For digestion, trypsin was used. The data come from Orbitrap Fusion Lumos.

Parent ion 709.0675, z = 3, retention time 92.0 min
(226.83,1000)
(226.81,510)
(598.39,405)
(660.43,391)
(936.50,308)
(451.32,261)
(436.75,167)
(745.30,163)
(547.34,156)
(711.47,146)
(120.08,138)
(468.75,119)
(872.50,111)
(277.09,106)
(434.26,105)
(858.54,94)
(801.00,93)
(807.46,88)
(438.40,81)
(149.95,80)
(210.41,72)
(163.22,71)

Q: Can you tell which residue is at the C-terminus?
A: Lysine (K).

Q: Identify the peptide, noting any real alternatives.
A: (+304.21)-EILM(+15.99)EPSFFLFK(+304.21) 0.99

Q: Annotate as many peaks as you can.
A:
598.39  y2
660.43  b3
936.50  b5
451.32  y1
547.34  b2
711.47  y3
120.08  imm F
872.50  b5-CH4SO
277.09  int M(+15.99)E
434.26  b1
858.54  y4
807.46  b4

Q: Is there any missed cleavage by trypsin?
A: No missed sites.

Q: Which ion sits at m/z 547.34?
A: The peak at m/z 547.34 is the ion b2, which here means the first 2 residues (EI), charge 1+.